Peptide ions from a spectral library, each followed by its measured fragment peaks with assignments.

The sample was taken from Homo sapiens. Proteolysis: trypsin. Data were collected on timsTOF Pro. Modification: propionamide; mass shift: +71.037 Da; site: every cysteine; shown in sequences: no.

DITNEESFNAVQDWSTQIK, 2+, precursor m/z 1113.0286
[444.212,18%] "b4"
[463.224,19%]
[489.302,17%] "y4"
[569.259,15%]
[573.252,53%] "b5"
[576.338,31%] "y5"
[591.252,32%]
[592.246,14%]
[628.344,49%]
[629.339,23%]
[702.294,32%] "b6"
[713.354,14%]
[762.414,33%] "y6"
[789.326,16%] "b7"
[791.416,14%]
[877.439,39%] "y7"
[878.446,39%] "y7 13C"
[918.385,14%] "b8-H2O"
[919.388,23%]
[936.390,20%] "b8"
[982.465,60%]
[990.455,19%] "y17-NH3++"
[999.475,16%]
[1005.499,100%] "y8"
[1009.562,17%]
[1033.996,15%]
[1052.036,13%]
[1104.028,13%] "precursor-H2O++"
[1104.521,35%] "precursor-NH3++"
[1105.516,43%]
[1106.568,14%]
[1115.596,15%]
[1121.487,25%] "b10"
[1122.469,36%]
[1221.547,19%]
[1289.645,17%] "y11"
[1290.648,31%]
[1332.587,13%]
[1523.735,20%] "y13"
[1525.742,15%]
Confidence: very strong, 99%

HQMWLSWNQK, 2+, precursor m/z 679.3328
[266.125,14%] "b2"
[288.211,12%]
[372.189,8%] "y3-NH3"
[397.166,9%] "b3"
[441.202,9%]
[462.290,8%]
[501.762,53%]
[557.778,10%]
[558.287,18%]
[575.294,11%] "y4"
[583.249,17%] "b4"
[606.288,10%]
[615.298,9%]
[621.829,8%]
[626.825,8%]
[627.324,17%]
[639.251,8%]
[654.311,11%]
[661.813,20%]
[662.319,33%] "y5"
[670.328,26%] "precursor-H2O++"
[670.816,14%] "precursor-NH3++"
[671.317,16%] "precursor-NH3++ 13C"
[674.367,14%]
[696.330,15%] "b5"
[705.350,11%]
[742.395,9%]
[775.411,15%] "y6"
[783.359,9%] "b6"
[784.363,9%] "b6 13C"
[789.390,13%]
[834.417,19%]
[902.476,22%]
[905.454,19%]
[962.496,10%]
[969.437,9%] "b7"
[1002.512,71%]
[1017.504,11%]
[1092.526,24%] "y8"
[1114.552,100%]
Confidence: very strong, 99%

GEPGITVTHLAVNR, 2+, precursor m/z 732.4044
[268.167,6%] "internal PGI"
[335.211,3%]
[341.145,5%] "b4"
[351.166,10%]
[369.176,8%]
[388.228,4%] "y3"
[443.760,3%]
[450.276,5%]
[454.226,9%] "b5"
[459.268,12%] "y4"
[468.283,8%] "internal PGITV"
[476.241,3%]
[476.287,4%]
[482.209,5%]
[505.311,3%]
[505.798,5%]
[506.291,6%]
[508.288,5%]
[555.277,3%] "b6"
[572.352,18%] "y5"
[630.362,11%] "y12-H2O++"
[639.370,100%] "y12++"
[646.341,3%]
[678.391,3%]
[703.367,15%]
[704.360,7%]
[709.410,23%] "y6"
[755.396,4%] "b8"
[772.350,5%]
[772.471,4%]
[810.457,33%] "y7"
[816.450,4%]
[847.429,7%]
[871.413,6%]
[909.525,16%] "y8"
[942.453,4%]
[963.512,8%]
[1010.575,38%] "y9"
[1180.686,5%] "y11"
[1277.736,5%] "y12"
Confidence: very strong, 99%